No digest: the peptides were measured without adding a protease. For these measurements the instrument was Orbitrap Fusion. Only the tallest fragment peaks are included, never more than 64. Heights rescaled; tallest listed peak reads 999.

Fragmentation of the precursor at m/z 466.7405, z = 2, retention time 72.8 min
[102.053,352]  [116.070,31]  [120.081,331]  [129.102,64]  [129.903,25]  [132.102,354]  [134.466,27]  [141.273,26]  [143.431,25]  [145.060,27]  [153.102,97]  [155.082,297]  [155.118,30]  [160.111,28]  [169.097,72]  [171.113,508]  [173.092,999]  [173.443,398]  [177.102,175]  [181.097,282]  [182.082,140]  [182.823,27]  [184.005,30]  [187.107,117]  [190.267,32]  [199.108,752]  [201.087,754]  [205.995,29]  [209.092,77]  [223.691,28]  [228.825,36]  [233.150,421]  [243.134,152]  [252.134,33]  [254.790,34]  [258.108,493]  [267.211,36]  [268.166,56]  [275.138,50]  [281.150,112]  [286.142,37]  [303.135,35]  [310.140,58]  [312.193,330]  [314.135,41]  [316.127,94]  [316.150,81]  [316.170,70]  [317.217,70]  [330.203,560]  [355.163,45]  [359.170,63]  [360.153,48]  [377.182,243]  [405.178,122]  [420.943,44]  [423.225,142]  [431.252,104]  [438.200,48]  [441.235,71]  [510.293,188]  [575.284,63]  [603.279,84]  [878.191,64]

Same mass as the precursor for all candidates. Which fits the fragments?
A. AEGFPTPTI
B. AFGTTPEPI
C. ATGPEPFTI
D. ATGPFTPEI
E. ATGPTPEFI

Final answer: A, AEGFPTPTI. Compare the matched b and y ions: 8 for A, 3 for B, 3 for C, 3 for D and 2 for E.

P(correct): 0.99
Explained peaks: 173.09 a2+, 201.09 b2+, 199.11 PT internal, 330.20 y3+, 171.11 PT-CO internal, 258.11 b3+, 233.15 y2+, 132.10 y1+, 120.08 F immonium, 312.19 y3-H2O+, 181.10 PT-H2O internal, 377.18 a4+, 510.29 y5-H2O+, 405.18 b4+, 431.25 y4+, 603.28 b6+, 575.28 a6+